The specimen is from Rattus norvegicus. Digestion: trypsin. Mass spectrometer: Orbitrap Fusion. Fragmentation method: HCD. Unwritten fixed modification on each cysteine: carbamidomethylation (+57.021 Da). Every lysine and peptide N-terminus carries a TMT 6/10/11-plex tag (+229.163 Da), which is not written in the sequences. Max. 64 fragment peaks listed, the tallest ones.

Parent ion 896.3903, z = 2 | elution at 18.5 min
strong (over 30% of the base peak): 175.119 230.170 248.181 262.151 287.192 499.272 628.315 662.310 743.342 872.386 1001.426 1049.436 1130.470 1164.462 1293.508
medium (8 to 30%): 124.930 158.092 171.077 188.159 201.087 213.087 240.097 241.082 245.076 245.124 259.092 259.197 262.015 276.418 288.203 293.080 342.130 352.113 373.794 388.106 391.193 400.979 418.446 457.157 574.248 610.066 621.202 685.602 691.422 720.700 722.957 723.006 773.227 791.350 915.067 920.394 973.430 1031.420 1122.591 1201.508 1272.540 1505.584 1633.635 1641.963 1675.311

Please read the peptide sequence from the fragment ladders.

The precursor ion at m/z 896.3903 carries charge 2+, so its neutral mass is 1790.766 Da.

Starting from water plus a proton (19.018), the y series reads from the C-terminus:
y1 175.119: +156.101 = R
y2 262.151: +87.032 = S
y3 391.193: +129.042 = E
y 662.310: +271.117 = a gap that may be D + R (this step gives no order)
y 791.350: +129.040 = E
y 920.394: +129.044 = E
y 1049.436: +129.042 = E
y 1164.462: +115.026 = D
y 1293.508: +129.046 = E
y 1505.584: +212.076 = a gap that may be D + P (this step gives no order)
The gap from the last y ion to the whole peptide (MH+) is 286.19, which corresponds to G with the terminal +229.16

We read the b series from the N-terminus, starting from a proton (1.007):
b1 287.192: +286.185 = G with the terminal +229.16
b3 499.272: +212.080 = a gap that may be D + P (this step gives no order)
b4 628.315: +129.043 = E
b5 743.342: +115.027 = D
b6 872.386: +129.044 = E
b7 1001.426: +129.040 = E
b8 1130.470: +129.044 = E
b9 1201.508: +71.038 = A
b10 1272.540: +71.032 = A

Given the precursor mass, the b ion at 1272.540 and the y ion at 391.193 break bonds that are 129.05 apart: E

Together the steps give G[212.080]EDEEEAAEESR, with each open stretch written as its mass.

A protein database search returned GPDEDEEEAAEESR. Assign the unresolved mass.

212.080: PD, 212.080 by calculation
Calculated mass 1790.765 Da; observed 1790.766 Da.

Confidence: near certain, 99%
Assignments:
175.119	y1
262.151	y2
391.193	y3
662.310	y6
791.350	y7
920.394	y8
1049.436	y9
1164.462	y10
1293.508	y11
1505.584	y13
287.192	b1
499.272	b3
628.315	b4
743.342	b5
872.386	b6
1001.426	b7
1130.470	b8
1201.508	b9
1272.540	b10
158.092	y1-NH3
245.124	y2-NH3
574.248	y5-NH3
1031.420	y9-H2O
259.197	a1
973.430	a7
201.087	int(EA)
213.087	int(PD)
241.082	int(EE-H2O)
245.076	int(DE)
259.092	int(EE)
342.130	int(PDE)
457.157	int(PDED)
230.170	tag ion